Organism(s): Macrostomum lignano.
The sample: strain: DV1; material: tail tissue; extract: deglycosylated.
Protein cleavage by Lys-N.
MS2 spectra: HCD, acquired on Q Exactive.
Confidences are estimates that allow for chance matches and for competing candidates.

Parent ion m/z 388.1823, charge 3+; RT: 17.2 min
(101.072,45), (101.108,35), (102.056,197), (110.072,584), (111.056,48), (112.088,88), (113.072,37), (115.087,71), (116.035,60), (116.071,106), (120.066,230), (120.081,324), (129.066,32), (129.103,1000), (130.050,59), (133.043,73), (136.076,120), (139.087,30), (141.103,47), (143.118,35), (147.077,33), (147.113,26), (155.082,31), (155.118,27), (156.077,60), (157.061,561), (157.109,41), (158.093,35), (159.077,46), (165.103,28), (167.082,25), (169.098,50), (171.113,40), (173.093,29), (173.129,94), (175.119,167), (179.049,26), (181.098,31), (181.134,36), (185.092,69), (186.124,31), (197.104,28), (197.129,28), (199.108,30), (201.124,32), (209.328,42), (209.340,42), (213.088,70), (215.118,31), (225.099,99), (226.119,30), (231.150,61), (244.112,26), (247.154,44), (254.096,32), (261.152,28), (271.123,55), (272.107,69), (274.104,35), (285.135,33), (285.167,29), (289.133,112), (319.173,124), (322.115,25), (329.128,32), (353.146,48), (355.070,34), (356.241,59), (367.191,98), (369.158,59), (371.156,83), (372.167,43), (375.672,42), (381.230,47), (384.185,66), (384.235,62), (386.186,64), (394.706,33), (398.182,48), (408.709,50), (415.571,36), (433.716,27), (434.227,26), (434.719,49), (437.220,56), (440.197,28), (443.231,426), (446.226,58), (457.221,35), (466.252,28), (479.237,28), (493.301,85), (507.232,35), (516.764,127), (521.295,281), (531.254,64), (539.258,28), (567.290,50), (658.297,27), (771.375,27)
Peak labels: 110.072: H immonium, 120.081: F immonium, 120.066: y1, 102.056: y1-H2O, 289.133: b2, 133.043: C(cam) immonium, 272.107: b2-NH3, 386.186: b3, 369.158: b3-NH3, 271.123: b2-H2O, 398.182: b7^2, 372.167: internal SHF, 457.221: b4, 507.232: internal PANSH, 101.108: a1, 329.128: internal C(cam)PA, 440.197: b4-NH3, 658.297: b6
Top hit: KC(cam)PANSHFTT - 99%
Modifications: carbamidomethylation on C2
Chemical formula: C49H75N15O16S
Calculated mass: 1161.5237 Da
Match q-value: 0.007
Protein match: VWFA domain-containing protein (BOX15_Mlig022224g1, A0A267GJ37)
Position in protein: 1023-1032
Measured neutral mass: 1161.525 Da